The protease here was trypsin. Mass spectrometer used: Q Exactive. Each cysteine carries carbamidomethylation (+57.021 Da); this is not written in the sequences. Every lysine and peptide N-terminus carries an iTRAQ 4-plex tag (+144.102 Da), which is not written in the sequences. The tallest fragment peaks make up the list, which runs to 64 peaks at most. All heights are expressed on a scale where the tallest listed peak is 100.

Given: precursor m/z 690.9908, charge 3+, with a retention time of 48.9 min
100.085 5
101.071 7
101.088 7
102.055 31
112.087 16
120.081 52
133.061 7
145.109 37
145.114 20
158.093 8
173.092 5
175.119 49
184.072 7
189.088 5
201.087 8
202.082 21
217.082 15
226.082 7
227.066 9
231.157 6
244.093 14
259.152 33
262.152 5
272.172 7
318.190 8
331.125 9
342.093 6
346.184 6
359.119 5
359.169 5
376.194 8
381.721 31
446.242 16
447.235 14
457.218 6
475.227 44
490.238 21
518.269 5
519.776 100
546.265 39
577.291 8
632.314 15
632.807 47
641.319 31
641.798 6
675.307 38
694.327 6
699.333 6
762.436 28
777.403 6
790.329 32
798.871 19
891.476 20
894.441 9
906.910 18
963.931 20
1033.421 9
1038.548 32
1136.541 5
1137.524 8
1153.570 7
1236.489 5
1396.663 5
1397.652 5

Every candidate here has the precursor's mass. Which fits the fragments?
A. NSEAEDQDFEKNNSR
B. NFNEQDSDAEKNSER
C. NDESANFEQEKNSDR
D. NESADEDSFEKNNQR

Option: A; peptide: NSEAEDQDFEKNNSR.

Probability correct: 0.99
Peak identities: y7++ at 519.776, immonium F at 120.081, y1 at 175.119, y9-NH3++ at 632.807, b3 at 475.227, b4 at 546.265, b5 at 675.307, whole tag at 145.109, b1 at 259.152, b6 at 790.329, y7 at 1038.548, immonium E at 102.055, y5++ at 381.721, y9++ at 641.319, y5 at 762.436, NS internal at 202.082, y4 at 490.238, y6 at 891.476, y12++ at 798.871, y14++ at 906.910, immonium R-NH3 at 112.087, y6++ at 446.242, SE internal at 217.082, y9-H2O++ at 632.314, a3 at 447.235, DQ internal at 244.093, b8 at 1033.421, a2 at 318.190, y3 at 376.194, y1-NH3 at 158.093, EA internal at 201.087, y8++ at 577.291, immonium Q at 101.071, y8 at 1153.570, NS-H2O internal at 184.072, b2 at 346.184, a1 at 231.157, b3-H2O at 457.218, y2 at 262.152, DQD internal at 359.119, y10 at 1396.663, y8-NH3 at 1136.541, y3-NH3 at 359.169, a4 at 518.269, EA-CO internal at 173.092, SE-CO internal at 189.088